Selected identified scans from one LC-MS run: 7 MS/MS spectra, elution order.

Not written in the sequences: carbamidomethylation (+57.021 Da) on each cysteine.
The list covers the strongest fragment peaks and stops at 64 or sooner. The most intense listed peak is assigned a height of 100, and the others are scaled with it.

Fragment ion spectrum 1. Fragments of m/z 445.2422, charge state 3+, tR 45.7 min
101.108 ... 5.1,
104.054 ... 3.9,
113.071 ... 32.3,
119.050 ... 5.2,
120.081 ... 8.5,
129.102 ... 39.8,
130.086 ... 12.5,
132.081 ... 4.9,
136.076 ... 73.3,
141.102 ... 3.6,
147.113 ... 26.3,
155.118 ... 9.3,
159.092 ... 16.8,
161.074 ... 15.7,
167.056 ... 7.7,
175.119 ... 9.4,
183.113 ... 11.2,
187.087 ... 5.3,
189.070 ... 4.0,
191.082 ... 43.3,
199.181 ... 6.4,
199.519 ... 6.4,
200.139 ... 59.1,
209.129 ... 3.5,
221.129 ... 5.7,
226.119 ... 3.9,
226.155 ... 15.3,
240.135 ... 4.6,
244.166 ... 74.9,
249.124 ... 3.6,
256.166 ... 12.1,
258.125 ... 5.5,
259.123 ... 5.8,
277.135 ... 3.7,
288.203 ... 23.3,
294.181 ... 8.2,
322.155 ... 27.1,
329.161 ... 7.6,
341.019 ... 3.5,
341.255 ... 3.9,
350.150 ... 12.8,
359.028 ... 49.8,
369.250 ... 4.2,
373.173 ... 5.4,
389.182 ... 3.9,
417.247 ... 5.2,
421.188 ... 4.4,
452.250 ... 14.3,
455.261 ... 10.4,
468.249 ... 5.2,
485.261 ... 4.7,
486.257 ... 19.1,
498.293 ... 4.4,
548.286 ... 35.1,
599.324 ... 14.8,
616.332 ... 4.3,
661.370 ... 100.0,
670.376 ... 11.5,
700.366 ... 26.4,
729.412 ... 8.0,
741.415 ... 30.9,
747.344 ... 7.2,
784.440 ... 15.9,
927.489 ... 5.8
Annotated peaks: 147.113 is y(1), 244.166 is y(2), 616.332 is y(5), 729.412 is y(6), 350.150 is b(2), 421.188 is b(3), 129.102 is y(1)-H2O, 130.086 is y(1)-NH3, 226.155 is y(2)-H2O, 322.155 is a(2), 256.166 is internal AAI, 329.161 is internal WAA, 369.250 is internal AAIL, 373.173 is internal EKD, 486.257 is internal LEKD, 101.108 is immonium K, 136.076 is immonium Y, 159.092 is immonium W
Candidate peptides:
1) YWAAILEKDPK | 99%
Modified residues: none
Formula: C64H96N14O17
Share of listed intensity explained: 36%
Measured neutral mass: 1332.705 Da
Order not shown by the fragments: Y1-W2, A4-I5, E7-D9

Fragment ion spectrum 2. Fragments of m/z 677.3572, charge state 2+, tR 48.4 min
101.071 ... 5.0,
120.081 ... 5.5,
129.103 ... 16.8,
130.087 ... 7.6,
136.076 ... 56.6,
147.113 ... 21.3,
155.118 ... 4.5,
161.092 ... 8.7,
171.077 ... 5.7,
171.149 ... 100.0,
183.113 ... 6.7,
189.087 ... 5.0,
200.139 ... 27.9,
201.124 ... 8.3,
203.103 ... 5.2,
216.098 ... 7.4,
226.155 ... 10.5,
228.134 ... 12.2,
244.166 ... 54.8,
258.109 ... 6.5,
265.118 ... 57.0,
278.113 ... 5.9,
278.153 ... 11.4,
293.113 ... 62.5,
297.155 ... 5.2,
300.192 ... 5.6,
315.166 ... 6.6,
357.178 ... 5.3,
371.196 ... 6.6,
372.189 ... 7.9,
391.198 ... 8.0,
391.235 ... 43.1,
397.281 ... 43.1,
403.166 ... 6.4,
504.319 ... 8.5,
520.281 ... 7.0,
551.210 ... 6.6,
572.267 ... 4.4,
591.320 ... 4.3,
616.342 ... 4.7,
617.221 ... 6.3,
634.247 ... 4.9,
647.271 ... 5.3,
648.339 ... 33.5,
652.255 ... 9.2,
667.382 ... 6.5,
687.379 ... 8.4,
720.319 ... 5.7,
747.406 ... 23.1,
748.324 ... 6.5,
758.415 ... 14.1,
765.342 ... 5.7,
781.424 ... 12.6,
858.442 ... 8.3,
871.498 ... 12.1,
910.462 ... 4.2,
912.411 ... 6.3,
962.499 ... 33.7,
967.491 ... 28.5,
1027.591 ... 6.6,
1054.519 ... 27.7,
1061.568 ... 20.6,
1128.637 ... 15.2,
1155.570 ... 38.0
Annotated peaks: 147.113 is y(1), 244.166 is y(2), 391.235 is y(3), 504.319 is y(4), 667.382 is y(5), 781.424 is y(6), 910.462 is y(7), 967.491 is y(8), 1054.519 is y(9), 1155.570 is y(10), 300.192 is b(3), 129.103 is y(1)-H2O, 130.087 is y(1)-NH3, 226.155 is y(2)-H2O, 171.149 is a(2), 161.092 is internal TS-CO, 171.077 is internal TS-H2O, 183.113 is internal VT-H2O, 189.087 is internal TS, 201.124 is internal VT, 278.113 is internal NY, 391.198 is internal NYL, 120.081 is immonium F, 136.076 is immonium Y
Candidate peptides:
1) VVTSGENYLFPK | 99%
Modified residues: none
Formula: C63H96N14O19
Share of listed intensity explained: 48%
Measured neutral mass: 1352.700 Da
Order not shown by the fragments: none
Probably co-isolated: YEVSQVGAEIMK, charge 2, m/z 677.34; its peaks: 278.153 is y(2), 293.113 is b(2), 520.281 is y(4), 591.320 is y(5), 648.339 is y(6), 747.406 is y(7), 962.499 is y(9), 1061.568 is y(10)

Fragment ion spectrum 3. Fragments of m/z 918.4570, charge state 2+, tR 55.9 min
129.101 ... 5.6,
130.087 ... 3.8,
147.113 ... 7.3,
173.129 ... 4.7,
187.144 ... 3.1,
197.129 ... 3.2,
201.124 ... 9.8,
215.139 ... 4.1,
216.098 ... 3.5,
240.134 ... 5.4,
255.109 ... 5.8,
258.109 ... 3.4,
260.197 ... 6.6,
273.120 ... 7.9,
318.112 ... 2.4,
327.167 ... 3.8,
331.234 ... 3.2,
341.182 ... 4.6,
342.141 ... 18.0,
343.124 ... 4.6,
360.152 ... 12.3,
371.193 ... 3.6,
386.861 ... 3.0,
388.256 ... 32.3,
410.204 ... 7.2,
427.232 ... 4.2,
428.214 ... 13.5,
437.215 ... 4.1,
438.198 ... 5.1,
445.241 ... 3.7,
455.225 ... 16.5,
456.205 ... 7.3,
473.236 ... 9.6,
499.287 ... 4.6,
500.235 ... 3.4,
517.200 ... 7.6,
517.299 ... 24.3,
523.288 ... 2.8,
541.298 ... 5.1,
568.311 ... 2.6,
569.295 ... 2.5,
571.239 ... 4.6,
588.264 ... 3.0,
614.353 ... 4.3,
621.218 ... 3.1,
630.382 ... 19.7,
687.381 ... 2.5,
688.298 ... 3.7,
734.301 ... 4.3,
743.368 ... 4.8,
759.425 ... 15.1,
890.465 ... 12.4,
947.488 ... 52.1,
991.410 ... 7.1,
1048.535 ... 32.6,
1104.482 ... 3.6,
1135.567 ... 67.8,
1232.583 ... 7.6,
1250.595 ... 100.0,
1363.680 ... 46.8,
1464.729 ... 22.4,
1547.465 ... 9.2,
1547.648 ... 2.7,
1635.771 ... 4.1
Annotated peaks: 147.113 is y(1), 260.197 is y(2), 331.234 is y(3), 388.256 is y(4), 517.299 is y(5), 630.382 is y(6), 759.425 is y(7), 890.465 is y(8), 947.488 is y(9), 1048.535 is y(10), 1135.567 is y(11), 1250.595 is y(12), 1363.680 is y(13), 1464.729 is y(14), 201.124 is b(2), 473.236 is b(5), 129.101 is y(1)-H2O, 130.087 is y(1)-NH3, 499.287 is y(5)-H2O, 1232.583 is y(12)-H2O, 240.134 is b(3)-H2O, 455.225 is b(5)-H2O, 456.205 is b(5)-NH3, 568.311 is b(6)-H2O, 569.295 is b(6)-NH3, 173.129 is a(2), 445.241 is a(5), 187.144 is internal TL-CO, 197.129 is internal TL-H2O, 215.139 is internal TL, 216.098 is internal NT, 255.109 is internal GNT-H2O, 258.109 is internal EGA, 273.120 is internal GNT, 318.112 is internal GME, 360.152 is internal SGNT, 371.193 is internal IEGA
Candidate peptides:
1) ISGNTLDSTGMEIEGAIK | 99%
Modified residues: none
Formula: C76H130N20O30S
Share of listed intensity explained: 80%
Measured neutral mass: 1834.899 Da
Order not shown by the fragments: I1-S2, G3-N4

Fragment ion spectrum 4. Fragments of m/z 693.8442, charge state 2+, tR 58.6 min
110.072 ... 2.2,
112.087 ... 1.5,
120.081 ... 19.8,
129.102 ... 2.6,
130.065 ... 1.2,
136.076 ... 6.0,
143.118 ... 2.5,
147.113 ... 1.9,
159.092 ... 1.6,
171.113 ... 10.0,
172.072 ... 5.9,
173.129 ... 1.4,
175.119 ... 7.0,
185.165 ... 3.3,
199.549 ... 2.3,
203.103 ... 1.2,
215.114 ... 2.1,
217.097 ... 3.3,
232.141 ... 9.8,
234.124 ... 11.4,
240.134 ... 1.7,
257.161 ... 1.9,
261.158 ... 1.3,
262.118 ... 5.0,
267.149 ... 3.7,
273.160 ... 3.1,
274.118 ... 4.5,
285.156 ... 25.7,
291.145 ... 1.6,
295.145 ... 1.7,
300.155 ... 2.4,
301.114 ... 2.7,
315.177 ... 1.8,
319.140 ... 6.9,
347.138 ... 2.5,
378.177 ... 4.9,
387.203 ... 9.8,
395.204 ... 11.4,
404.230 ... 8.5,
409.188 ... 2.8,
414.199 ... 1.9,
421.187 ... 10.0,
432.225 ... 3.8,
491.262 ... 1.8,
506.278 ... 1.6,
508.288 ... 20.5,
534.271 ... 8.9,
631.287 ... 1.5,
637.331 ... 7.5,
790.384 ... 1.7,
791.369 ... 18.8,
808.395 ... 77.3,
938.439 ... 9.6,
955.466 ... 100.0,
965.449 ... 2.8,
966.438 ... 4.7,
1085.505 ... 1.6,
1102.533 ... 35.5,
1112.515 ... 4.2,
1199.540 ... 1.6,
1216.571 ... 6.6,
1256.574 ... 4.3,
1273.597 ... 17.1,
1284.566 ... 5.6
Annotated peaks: 175.119 is y(1), 232.141 is y(2), 395.204 is y(3), 508.288 is y(4), 637.331 is y(5), 808.395 is y(7), 955.466 is y(8), 1102.533 is y(9), 1216.571 is y(10), 1273.597 is y(11), 171.113 is b(2), 285.156 is b(3), 432.225 is b(4), 215.114 is y(2)-NH3, 378.177 is y(3)-NH3, 491.262 is y(4)-NH3, 790.384 is y(7)-H2O, 791.369 is y(7)-NH3, 938.439 is y(8)-NH3, 1085.505 is y(9)-NH3, 1199.540 is y(10)-NH3, 1256.574 is y(11)-NH3, 143.118 is a(2), 257.161 is a(3), 404.230 is a(4), 172.072 is internal GN, 234.124 is internal NF-CO, 262.118 is internal NF, 267.149 is internal FF-CO, 295.145 is internal FF, 300.155 is internal GEL, 301.114 is internal NGE, 319.140 is internal GNF, 409.188 is internal NFF, 414.199 is internal NGEL, 112.087 is immonium R-NH3, 120.081 is immonium F, 136.076 is immonium Y
Candidate peptides:
1) LGNFFNGELYGR | 99%
Modified residues: none
Formula: C64H91N17O18
Share of listed intensity explained: 84%
Measured neutral mass: 1385.674 Da
Order not shown by the fragments: N6-G7

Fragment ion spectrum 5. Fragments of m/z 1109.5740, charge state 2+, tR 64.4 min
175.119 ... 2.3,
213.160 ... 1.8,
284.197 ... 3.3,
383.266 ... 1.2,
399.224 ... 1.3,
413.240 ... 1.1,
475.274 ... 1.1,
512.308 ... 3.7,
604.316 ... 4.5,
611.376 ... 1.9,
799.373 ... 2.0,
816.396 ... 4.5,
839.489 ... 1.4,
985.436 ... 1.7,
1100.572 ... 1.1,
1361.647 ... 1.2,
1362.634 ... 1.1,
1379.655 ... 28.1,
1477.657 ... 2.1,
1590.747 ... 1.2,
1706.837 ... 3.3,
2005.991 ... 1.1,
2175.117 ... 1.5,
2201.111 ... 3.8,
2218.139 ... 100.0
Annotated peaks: 175.119 is y(1), 475.274 is y(4), 604.316 is y(5), 816.396 is y(7), 1379.655 is y(12), 1706.837 is y(15), 2005.991 is y(18), 213.160 is b(2), 284.197 is b(3), 383.266 is b(4), 512.308 is b(5), 611.376 is b(6), 839.489 is b(8), 799.373 is y(7)-NH3, 985.436 is y(9)-NH3, 1361.647 is y(12)-H2O, 1362.634 is y(12)-NH3, 1477.657 is y(13)-NH3, 1590.747 is y(14)-NH3, 1100.572 is prec-H2O 2+, 2218.139 is prec, 399.224 is internal AVEV, 413.240 is internal IAVE
Candidate peptides:
1) VIAVEVLDYTLGEPDESGRR | 99%
Modified residues: none
Formula: C96H156N26O34
Share of listed intensity explained: 97%
Measured neutral mass: 2217.133 Da
Order not shown by the fragments: V1-I2, L7-D8, Y9-E13, P14-D15, S17-R19

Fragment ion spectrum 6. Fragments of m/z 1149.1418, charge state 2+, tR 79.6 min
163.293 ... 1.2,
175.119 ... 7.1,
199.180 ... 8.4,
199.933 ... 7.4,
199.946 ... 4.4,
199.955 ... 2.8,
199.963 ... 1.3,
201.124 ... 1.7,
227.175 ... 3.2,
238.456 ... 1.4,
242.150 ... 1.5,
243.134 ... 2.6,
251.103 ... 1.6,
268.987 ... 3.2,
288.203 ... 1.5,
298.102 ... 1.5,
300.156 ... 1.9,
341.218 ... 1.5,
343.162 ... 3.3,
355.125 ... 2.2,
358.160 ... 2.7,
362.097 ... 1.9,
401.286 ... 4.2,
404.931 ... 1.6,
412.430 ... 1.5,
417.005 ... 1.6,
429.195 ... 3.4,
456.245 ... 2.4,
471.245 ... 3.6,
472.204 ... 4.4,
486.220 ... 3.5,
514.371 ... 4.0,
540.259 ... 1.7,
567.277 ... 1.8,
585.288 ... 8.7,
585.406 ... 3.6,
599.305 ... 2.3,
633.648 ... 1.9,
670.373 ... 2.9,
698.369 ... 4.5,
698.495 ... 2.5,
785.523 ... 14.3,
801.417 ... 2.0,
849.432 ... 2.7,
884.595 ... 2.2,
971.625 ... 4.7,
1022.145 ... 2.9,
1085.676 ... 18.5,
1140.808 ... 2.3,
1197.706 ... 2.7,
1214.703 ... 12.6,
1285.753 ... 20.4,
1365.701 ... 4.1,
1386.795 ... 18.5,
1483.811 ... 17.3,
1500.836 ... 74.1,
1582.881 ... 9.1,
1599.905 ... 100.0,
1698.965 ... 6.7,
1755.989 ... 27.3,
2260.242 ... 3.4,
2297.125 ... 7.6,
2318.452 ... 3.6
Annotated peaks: 175.119 is y(1), 288.203 is y(2), 401.286 is y(3), 514.371 is y(4), 585.406 is y(5), 698.495 is y(6), 785.523 is y(7), 884.595 is y(8), 971.625 is y(9), 1085.676 is y(10), 1214.703 is y(11), 1285.753 is y(12), 1386.795 is y(13), 1500.836 is y(14), 1599.905 is y(15), 1698.965 is y(16), 1755.989 is y(17), 227.175 is b(2), 471.245 is b(4), 599.305 is b(6), 698.369 is b(7), 1483.811 is y(14)-NH3, 1582.881 is y(15)-NH3, 199.180 is a(2), 670.373 is a(7), 201.124 is internal SL, 243.134 is internal IE, 343.162 is internal DAGV, 358.160 is internal IED, 429.195 is internal IEDA
Candidate peptides:
1) IIEDAGVVNTAENSVSLALLLR | 99%
Modified residues: none
Formula: C100H173N27O34
Share of listed intensity explained: 80%
Measured neutral mass: 2296.269 Da
Order not shown by the fragments: E3-D4

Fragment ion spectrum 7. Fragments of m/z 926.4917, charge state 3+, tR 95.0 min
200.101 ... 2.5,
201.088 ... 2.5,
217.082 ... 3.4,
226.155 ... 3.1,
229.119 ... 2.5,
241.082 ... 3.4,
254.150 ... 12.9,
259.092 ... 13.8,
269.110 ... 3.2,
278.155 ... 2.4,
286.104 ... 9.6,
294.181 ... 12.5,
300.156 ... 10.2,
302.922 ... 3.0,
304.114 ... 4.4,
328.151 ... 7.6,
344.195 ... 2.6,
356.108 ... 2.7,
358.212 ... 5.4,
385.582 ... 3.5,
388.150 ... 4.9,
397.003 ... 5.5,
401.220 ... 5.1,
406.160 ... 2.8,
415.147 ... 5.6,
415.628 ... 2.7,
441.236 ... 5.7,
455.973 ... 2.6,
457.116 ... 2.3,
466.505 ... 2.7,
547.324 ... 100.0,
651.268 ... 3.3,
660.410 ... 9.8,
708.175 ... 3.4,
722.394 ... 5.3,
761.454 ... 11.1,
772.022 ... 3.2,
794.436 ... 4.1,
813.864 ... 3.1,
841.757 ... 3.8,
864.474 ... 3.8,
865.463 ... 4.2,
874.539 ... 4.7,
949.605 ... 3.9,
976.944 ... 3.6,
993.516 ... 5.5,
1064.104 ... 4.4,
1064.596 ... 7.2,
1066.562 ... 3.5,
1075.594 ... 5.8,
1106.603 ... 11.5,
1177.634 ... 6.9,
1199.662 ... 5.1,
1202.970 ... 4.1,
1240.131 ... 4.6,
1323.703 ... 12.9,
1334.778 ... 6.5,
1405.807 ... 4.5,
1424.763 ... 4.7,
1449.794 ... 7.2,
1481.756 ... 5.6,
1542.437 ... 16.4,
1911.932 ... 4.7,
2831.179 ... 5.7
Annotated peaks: 294.181 is y(2), 547.324 is y(5), 660.410 is y(6), 761.454 is y(7), 874.539 is y(8), 1334.778 is y(12), 1405.807 is y(13), 1064.104 is y(19) 2+, 304.114 is b(3), 651.268 is b(6), 286.104 is b(3)-H2O, 415.147 is b(4)-H2O, 201.088 is internal AE, 217.082 is internal SE, 241.082 is internal EE-H2O, 254.150 is internal PGV, 259.092 is internal EE, 358.212 is internal PLF, 388.150 is internal EEF-H2O, 401.220 is internal PGVF, 406.160 is internal EEF, 722.394 is internal PLFLNH
Candidate peptides:
1) SSEEFAPLFLNHAAEIFLTIPGVFK | 90%
Modified residues: none
Formula: C133H197N29O36
Share of listed intensity explained: 53%
Measured neutral mass: 2776.453 Da
Order not shown by the fragments: S1-E3, E4-A6, P7-H12, A14-F17, P21-V23, F24-K25

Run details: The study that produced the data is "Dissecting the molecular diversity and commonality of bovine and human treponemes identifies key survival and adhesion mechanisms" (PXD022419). Sample conditions: organism: Treponema phagedenis; material: cell pellet. Cleaved with trypsin. Spectra from Q Exactive.